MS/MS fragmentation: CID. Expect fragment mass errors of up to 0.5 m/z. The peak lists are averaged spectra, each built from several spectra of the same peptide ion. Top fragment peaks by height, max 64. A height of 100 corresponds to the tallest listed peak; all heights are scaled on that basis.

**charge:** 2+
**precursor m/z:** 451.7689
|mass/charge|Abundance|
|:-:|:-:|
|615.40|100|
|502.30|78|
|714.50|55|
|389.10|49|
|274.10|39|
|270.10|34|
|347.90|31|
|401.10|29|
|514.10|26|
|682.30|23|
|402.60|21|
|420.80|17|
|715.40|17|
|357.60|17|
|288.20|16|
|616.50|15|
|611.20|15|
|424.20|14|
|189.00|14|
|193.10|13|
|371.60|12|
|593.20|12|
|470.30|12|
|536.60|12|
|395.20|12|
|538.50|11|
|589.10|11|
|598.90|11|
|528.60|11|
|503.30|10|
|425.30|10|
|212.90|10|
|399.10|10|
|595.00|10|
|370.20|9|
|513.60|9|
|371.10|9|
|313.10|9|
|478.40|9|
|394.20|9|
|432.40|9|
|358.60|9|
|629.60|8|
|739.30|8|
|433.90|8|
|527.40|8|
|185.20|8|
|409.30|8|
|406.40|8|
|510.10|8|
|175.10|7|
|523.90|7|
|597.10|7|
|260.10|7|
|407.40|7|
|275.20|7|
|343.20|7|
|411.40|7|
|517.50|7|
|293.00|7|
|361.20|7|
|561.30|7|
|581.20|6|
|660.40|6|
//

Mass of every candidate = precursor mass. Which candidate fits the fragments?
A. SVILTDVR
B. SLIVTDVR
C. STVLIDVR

C, peptide STVLIDVR. Matched b and y ions by option: 6 for A, 6 for B and 12 for C.

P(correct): 0.99
Fragment ions:
  615.40 y5
  502.30 y4
  714.50 y6
  389.10 y3
  274.10 y2
  270.10 b3-H2O
  401.10 b4
  514.10 b5
  715.40 y6 isotope
  288.20 b3
  616.50 y5 isotope
  611.20 b6-H2O
  189.00 b2
  503.30 y4 isotope
  175.10 y1
  260.10 a3